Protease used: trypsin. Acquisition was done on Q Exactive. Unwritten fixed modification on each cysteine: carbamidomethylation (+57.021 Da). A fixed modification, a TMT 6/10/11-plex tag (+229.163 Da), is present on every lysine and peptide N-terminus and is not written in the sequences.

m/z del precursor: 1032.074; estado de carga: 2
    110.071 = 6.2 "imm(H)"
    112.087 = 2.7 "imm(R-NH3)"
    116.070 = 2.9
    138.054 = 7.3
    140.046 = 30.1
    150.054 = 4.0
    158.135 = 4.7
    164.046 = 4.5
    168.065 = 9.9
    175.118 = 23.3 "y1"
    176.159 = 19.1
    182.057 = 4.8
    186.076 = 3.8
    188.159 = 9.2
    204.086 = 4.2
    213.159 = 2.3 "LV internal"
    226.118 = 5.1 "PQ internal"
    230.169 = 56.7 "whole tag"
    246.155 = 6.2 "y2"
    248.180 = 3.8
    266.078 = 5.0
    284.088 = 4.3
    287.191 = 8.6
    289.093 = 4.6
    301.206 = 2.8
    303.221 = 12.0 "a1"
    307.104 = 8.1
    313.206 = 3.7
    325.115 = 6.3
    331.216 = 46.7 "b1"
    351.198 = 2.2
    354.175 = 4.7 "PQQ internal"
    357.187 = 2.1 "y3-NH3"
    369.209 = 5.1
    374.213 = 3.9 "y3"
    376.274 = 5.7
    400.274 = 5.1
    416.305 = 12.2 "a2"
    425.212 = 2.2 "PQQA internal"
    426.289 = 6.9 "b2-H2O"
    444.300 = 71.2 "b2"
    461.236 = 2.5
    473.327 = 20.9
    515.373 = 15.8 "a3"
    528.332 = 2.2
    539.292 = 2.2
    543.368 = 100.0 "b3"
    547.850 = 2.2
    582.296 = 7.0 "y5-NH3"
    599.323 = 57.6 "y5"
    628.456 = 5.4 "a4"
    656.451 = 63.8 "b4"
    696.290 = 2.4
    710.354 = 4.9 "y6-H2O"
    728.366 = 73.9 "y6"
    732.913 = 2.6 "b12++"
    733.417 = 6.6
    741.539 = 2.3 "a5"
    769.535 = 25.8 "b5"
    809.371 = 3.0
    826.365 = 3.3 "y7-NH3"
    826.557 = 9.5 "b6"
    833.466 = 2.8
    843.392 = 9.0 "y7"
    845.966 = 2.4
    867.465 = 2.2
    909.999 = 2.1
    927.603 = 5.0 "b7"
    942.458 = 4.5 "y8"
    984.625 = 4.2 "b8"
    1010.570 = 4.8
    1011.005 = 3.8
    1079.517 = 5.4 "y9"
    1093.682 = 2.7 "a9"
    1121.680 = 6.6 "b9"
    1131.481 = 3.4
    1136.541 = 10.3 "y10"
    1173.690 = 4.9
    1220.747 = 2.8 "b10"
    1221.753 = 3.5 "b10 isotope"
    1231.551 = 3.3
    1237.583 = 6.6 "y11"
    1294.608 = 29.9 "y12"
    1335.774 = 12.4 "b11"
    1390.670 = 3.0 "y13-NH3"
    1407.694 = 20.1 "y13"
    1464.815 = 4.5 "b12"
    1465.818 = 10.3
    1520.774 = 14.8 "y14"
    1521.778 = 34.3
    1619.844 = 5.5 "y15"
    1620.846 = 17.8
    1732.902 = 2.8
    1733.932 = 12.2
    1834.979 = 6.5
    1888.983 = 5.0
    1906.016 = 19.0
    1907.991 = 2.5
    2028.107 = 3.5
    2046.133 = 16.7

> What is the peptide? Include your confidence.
{"TLVIIGTGHVDEPQQAR": "99%"}

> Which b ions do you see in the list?
b1, b2, b3, b4, b5, b6, b7, b8, b9, b10, b11 and b12.